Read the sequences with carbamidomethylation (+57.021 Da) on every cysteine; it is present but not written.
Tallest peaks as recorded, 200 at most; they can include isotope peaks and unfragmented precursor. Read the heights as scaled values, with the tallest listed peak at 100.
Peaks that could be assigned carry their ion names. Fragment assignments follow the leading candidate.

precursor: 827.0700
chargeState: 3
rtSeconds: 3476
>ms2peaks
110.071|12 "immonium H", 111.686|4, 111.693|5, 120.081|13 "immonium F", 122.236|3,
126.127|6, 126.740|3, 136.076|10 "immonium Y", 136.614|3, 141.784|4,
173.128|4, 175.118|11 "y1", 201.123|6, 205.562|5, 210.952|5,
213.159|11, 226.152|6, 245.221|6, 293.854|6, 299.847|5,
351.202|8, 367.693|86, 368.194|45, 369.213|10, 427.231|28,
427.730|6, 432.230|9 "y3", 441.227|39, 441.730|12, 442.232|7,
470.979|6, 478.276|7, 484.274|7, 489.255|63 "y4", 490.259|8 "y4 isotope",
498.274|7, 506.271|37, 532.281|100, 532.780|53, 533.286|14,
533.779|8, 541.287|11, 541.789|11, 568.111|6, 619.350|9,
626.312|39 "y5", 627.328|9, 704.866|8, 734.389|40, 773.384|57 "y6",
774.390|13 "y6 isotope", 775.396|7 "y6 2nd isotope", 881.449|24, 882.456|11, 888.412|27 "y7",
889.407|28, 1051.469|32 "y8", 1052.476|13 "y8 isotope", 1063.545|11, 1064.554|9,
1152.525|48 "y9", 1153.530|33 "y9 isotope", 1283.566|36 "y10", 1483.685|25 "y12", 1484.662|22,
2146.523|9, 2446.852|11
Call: [+42.0106]-ISQHLDFISIMTYDFHGAWR
Est. probability: 90%
PTMs: acetylation on the N-terminus | Precursor mass error: +3.7 ppm | Matched intensity: 37% | From protein: Chitinase-3-like protein 1 (CHI3L1, P36222) | Residues: 194-213 | Taxon: Homo sapiens | Observed mass: 2478.188 Da

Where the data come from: Species sampled: Homo sapiens. Proteins were subjected to digestion with trypsin. Frag. method: HCD.